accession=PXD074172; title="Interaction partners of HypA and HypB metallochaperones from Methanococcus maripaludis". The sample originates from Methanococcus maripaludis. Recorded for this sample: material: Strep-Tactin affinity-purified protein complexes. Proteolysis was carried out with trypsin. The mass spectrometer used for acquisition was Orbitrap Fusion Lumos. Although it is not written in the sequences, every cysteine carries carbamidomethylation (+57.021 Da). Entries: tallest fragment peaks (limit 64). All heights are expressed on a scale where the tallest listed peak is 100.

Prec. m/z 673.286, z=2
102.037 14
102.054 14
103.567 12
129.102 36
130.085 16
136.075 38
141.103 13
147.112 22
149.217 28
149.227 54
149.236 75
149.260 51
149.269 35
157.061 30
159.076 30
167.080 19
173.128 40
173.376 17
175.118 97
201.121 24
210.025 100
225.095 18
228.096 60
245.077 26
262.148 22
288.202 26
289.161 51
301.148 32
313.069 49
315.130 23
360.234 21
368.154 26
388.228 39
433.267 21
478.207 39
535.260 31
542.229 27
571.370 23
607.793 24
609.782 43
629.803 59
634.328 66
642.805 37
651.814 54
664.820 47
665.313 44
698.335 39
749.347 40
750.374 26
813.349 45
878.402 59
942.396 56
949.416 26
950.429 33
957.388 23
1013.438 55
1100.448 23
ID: GTSSAEDYM(ox)VGGR - 99%
PTMs: oxidation on M9
Formula: C53H84N16O23S
Explained intensity: 33%
Neutral mass: 1344.557 Da
Fragment matches:
102.037 14 ?
102.054 14 imm(E)
103.567 12 ?
129.102 36 ?
130.085 16 ?
136.075 38 imm(Y)
141.103 13 ?
147.112 22 ?
149.217 28 ?
149.227 54 ?
149.236 75 ?
149.260 51 ?
149.269 35 ?
157.061 30 ?
159.076 30 b2
167.080 19 ?
173.128 40 ?
173.376 17 ?
175.118 97 y1
201.121 24 ?
210.025 100 ?
225.095 18 ?
228.096 60 b3-H2O
245.077 26 ?
262.148 22 ?
288.202 26 ?
289.161 51 y3
301.148 32 ?
313.069 49 ?
315.130 23 b4-H2O
360.234 21 ?
368.154 26 ?
388.228 39 y4
433.267 21 ?
478.207 39 ?
535.260 31 y5
542.229 27 y10-NH3++
571.370 23 ?
607.793 24 ?
609.782 43 ?
629.803 59 ?
634.328 66 y6-CH4SO
642.805 37 ?
651.814 54 ?
664.820 47 ?
665.313 44 ?
698.335 39 y6
749.347 40 ?
750.374 26 ?
813.349 45 y7
878.402 59 ?
942.396 56 y8
949.416 26 ?
950.429 33 ?
957.388 23 ?
1013.438 55 y9
1100.448 23 y10